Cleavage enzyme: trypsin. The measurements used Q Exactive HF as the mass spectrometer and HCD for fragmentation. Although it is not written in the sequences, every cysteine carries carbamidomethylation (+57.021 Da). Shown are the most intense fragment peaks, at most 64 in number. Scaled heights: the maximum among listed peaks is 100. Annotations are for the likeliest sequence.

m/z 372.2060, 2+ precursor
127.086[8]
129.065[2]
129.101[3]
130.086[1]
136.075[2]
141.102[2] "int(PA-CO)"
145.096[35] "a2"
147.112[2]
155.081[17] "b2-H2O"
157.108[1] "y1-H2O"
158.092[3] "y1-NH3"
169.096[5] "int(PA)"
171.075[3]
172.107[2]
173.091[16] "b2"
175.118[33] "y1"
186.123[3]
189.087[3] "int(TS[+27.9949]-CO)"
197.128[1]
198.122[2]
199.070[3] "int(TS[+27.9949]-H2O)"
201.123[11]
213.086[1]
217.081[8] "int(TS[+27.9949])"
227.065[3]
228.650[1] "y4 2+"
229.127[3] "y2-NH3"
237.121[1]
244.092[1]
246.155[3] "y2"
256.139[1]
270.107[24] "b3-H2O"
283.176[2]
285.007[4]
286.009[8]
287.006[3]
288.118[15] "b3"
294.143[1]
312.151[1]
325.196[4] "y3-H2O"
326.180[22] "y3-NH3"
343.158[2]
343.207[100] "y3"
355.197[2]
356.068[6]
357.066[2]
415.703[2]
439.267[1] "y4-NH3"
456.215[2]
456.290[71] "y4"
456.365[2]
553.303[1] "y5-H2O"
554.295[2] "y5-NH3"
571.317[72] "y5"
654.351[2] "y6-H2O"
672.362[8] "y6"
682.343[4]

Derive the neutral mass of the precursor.
Neutral mass = 2 × (m/z − 1.00728) = 742.397 Da.

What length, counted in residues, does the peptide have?
The peptide has 7 residues.

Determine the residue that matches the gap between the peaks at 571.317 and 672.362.
The gap equals 101.045 and corresponds to threonine (T), which has a residue mass of 101.048.

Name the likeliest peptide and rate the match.
ATS[+27.9949]IPAR
Match confidence: fairly confident, 90%
Alternative assignments: none found

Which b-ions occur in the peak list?
b2 and b3.

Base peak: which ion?
The signal at m/z 343.207 is annotated y3: the last 3 residues (PAR), charge 1+.